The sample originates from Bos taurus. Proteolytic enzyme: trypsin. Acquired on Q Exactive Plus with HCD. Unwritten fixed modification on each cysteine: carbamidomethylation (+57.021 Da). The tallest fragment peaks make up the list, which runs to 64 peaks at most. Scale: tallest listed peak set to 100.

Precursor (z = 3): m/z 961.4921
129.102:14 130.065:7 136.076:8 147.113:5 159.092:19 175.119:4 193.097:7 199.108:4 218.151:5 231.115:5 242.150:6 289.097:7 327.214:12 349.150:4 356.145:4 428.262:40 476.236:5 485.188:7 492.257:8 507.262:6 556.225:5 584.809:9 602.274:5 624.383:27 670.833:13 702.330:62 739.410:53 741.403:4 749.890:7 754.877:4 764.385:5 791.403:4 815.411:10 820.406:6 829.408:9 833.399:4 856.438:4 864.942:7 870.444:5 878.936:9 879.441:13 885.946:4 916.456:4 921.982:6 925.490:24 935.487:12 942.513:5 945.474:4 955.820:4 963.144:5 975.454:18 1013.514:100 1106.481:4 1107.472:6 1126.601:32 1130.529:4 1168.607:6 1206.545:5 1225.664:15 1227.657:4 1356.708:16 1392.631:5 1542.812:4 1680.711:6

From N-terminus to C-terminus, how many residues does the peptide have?
26 residues in total.

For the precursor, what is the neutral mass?
The expression (m/z − 1.00728) × 3 evaluates to 2881.454 Da.

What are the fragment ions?
147.113 -> y(1); 218.151 -> y(2); 476.236 -> y(4); 702.330 -> y(6); 815.411 -> y(7); 916.456 -> y(8); 1013.514 -> y(9); 507.262 -> y(9)++; 1126.601 -> y(10); 1225.664 -> y(11); 1356.708 -> y(12); 1542.812 -> y(14); 327.214 -> b(3); 428.262 -> b(4); 624.383 -> b(6); 739.410 -> b(7); 925.490 -> b(8); 1168.607 -> b(10); 584.809 -> b(10)++; 670.833 -> b(12)++; 829.408 -> b(15)++; 878.936 -> b(16)++; 935.487 -> b(17)++; 129.102 -> y(1)-H2O; 754.877 -> b(14)-H2O++; 820.406 -> b(15)-H2O++; 955.820 -> prec-NH3+++; 199.108 -> int(TP); 231.115 -> int(VM); 356.145 -> int(PEE); 485.188 -> int(PEEE); 556.225 -> int(PEEEA); 159.092 -> imm. W; 879.441 -> b(16)++ iso1

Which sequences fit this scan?
RVATPVDWKN(deam)GDSVMVLPTIPEEEAK [0.98]

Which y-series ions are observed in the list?
y1, y2, y4, y6, y7, y8, y9, y10, y11, y12 and y14.

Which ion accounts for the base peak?
m/z 1013.514: y(9), the last 9 residues (PTIPEEEAK), charge 1+.

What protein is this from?
Peroxiredoxin-6 (PRDX6, O77834), residues 174 to 199.